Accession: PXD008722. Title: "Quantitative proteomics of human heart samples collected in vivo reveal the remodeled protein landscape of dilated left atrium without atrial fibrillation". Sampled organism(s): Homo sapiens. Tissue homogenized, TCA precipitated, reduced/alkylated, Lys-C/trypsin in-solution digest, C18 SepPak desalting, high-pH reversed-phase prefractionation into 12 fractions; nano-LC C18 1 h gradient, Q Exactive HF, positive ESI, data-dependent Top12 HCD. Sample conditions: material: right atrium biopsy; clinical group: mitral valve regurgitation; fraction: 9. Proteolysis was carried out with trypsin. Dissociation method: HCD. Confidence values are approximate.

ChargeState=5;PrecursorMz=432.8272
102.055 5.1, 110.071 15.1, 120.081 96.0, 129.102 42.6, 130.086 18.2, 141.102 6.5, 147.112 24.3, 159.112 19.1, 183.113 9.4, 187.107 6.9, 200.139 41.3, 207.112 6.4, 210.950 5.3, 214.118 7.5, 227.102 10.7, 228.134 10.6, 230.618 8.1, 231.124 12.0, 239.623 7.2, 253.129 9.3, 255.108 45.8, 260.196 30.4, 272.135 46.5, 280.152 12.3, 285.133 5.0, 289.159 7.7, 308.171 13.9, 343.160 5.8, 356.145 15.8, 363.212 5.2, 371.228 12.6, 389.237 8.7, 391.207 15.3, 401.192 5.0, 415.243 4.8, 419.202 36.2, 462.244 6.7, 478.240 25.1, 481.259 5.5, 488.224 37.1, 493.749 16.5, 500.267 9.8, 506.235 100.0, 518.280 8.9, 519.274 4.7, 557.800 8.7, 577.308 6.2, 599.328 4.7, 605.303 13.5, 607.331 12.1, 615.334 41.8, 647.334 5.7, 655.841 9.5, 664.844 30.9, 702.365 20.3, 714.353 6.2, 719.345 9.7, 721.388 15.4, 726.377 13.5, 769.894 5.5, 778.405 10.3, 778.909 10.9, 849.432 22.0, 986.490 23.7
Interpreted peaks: 147.112 (y1 +K); 260.196 (y2 +L); 389.237 (y3 +E); 518.280 (y4 +E); 615.334 (y5 +P); 308.171 (y5^2+); 702.365 (y6 +S); 849.432 (y7 +F); 986.490 (y8 +H); 493.749 (y8^2+); 557.800 (y9^2+ +K); 607.331 (y10^2+ +V); 664.844 (y11^2+ +D); 721.388 (y12^2+ +L); 481.259 (y12^3+); 778.405 (y13^2+ +N); 519.274 (y13^3+); 272.135 (b2 +DR); 419.202 (b3 +F); 506.235 (b4 +S); 605.303 (b5 +V); 719.345 (b6 +N); 129.102 (y1-H2O); 130.086 (y1-NH3); 371.228 (y3-H2O); 500.267 (y4-H2O); 655.841 (y11-H2O^2+); 769.894 (y13-NH3^2+); 255.108 (b2-NH3); 401.192 (b3-H2O); 488.224 (b4-H2O); 647.334 (b11-H2O^2+); 391.207 (a3); 478.240 (a4); 577.308 (a5); 159.112 (int(SV-CO)); 187.107 (int(SV)); 200.139 (int(NL-CO)); 214.118 (int(VN)); 227.102 (int(PE)); 228.134 (int(NL)); 285.133 (int(HF)); 343.160 (int(NLD)); 356.145 (int(PEE)); 102.055 (imm. E); 110.071 (imm. H); 120.081 (imm. F); 778.909 (y13^2+ isotope)
Candidates, best first:
1) DRFSVNLDVKHFSPEELK, 99%
PTMs: none; Calculated mass: 2159.1011 Da; Precursor error: -0.7 ppm